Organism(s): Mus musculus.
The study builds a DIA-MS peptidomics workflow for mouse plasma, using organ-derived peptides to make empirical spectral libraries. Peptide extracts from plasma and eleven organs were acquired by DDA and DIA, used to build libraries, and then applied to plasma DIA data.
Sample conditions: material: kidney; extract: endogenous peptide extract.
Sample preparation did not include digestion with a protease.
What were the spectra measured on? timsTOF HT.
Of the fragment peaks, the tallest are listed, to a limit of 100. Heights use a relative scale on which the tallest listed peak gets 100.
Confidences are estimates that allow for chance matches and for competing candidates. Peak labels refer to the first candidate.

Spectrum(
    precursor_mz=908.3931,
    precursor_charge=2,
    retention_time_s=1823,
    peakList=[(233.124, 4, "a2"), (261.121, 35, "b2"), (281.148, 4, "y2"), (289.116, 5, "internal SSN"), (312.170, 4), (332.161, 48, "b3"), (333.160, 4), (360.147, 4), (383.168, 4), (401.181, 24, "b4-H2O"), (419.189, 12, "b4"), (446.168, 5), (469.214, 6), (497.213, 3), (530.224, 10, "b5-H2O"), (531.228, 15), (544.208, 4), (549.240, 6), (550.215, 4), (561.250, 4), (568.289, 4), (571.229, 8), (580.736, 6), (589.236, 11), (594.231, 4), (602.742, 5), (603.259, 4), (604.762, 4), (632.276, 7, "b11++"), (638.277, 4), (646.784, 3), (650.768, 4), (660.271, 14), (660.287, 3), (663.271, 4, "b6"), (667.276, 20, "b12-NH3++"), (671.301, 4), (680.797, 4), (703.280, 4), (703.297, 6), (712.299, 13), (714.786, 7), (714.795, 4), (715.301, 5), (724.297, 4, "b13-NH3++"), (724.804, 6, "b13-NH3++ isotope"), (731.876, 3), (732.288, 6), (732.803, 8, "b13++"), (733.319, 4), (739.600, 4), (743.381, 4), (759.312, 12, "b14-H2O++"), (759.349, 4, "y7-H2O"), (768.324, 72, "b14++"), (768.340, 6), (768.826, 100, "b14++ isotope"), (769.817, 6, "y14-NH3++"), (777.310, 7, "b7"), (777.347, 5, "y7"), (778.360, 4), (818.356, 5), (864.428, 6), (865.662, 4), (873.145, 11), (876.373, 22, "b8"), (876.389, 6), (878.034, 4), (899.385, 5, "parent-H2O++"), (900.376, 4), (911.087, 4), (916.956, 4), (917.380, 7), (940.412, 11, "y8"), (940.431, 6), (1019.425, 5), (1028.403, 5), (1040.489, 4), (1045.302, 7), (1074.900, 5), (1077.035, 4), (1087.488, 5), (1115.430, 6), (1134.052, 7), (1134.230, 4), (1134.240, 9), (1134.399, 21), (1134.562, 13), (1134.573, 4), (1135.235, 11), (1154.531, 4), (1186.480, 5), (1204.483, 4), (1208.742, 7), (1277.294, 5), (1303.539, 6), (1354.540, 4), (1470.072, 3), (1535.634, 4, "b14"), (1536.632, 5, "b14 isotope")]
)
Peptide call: (+42.01)-AFASEDNVYHSSNAVY
Conf.: 99%
Mods: acetylation on the N-terminus | Calculated mass: 1814.7748 Da | Protein: Equilibrative nucleoside transporter 3 (Slc29a3, Q99P65) | Observed mass: 1814.772 Da